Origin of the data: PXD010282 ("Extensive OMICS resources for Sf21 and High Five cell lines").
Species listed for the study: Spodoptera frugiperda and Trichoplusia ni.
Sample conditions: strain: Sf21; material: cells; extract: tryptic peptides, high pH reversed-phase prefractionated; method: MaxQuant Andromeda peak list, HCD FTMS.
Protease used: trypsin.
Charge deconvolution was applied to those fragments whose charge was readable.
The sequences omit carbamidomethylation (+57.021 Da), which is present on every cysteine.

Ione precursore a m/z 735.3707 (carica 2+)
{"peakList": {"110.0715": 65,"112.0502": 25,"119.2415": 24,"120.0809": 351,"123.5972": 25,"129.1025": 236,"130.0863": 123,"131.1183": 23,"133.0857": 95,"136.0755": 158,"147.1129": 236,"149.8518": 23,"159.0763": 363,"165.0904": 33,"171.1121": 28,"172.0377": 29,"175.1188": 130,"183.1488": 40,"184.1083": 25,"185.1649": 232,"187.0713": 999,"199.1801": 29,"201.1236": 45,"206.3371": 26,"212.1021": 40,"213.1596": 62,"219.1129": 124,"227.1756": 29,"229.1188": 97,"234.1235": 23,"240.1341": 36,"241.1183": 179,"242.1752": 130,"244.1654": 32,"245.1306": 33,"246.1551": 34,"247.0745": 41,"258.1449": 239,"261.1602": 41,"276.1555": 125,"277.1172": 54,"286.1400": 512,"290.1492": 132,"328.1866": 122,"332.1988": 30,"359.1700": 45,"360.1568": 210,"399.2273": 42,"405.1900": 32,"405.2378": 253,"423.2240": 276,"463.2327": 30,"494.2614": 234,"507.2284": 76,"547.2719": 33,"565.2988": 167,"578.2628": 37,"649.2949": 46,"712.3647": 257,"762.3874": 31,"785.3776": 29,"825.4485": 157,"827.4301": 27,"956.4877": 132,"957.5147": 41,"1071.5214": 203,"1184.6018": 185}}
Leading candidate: DAVLDMLFAAFEK (prob. 0.99)
Modifications: none | Explained intensity: 77% | Protein match: General transcription factor IIF subunit 2 (LOC118273003, A0A9R0D9R3) | Residues: 37-49 | Species: Spodoptera frugiperda | Neutral mass: 1468.727 Da | Residues whose order the peaks leave open: D1-A2
Interpreted peaks:
120.08	F immonium
129.10	y1-H2O
130.09	y1-NH3
147.11	y1
159.08	a2
171.11	internal AV
185.16	internal VL-CO
187.07	b2
201.12	internal LD-CO
213.16	internal VL
219.11	internal FA
229.12	internal LD
245.13	internal ML
247.07	internal DM
258.14	a3
261.16	internal LF
276.16	y2
277.12	internal FE
286.14	b3
290.15	internal FAA
328.19	internal VLD
332.20	internal LFA
360.16	internal LDM
399.23	b4
423.22	y3
494.26	y4
507.23	internal DMLF
565.30	y5
712.36	y6
825.45	y7
956.49	y8
1071.52	y9
1184.60	y10